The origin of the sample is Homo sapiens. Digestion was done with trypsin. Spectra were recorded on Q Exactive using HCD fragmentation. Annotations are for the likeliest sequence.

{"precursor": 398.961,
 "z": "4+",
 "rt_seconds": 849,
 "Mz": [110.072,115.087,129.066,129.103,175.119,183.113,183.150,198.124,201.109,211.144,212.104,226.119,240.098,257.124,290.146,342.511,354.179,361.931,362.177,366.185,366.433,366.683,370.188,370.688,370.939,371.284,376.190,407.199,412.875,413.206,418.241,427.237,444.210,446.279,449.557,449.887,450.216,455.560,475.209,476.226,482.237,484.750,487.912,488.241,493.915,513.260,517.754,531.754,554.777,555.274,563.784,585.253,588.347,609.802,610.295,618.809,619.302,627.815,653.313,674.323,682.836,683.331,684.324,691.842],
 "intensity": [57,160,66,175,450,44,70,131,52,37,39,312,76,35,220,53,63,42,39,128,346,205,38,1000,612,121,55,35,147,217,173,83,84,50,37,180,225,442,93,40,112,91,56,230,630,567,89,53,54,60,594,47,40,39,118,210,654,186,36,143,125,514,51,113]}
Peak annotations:
Imm-H 110.072
internal-AG 129.066
y1 175.119
a2 183.150
internal-PQ-CO 198.124
y3-NH3²⁺ 201.109
b2 211.144
internal-PQ 226.119
internal-QQ 257.124
y2 290.146
y9³⁺ 342.511
internal-PQQ 354.179
y13⁴⁺ 370.688
y13⁴⁺+i 370.939
y10³⁺ 376.190
y3 418.241
y7²⁺ 427.237
y8²⁺ 484.750
y13³⁺ 493.915
y9²⁺ 513.260
b10²⁺ 531.754
y10-H2O²⁺ 554.777
y10-NH3²⁺ 555.274
y10²⁺ 563.784
y5 588.347
y11-H2O²⁺ 618.809
y11-NH3²⁺ 619.302
y11²⁺ 627.815
y12-H2O²⁺ 682.836
y12-NH3²⁺ 683.331
y12²⁺ 691.842
Proposed sequence: LPQQTGDH(cam)AGIKDR
Conf.: 70%
Could also be: none of these [30%]
Neutral mass: 1591.815 Da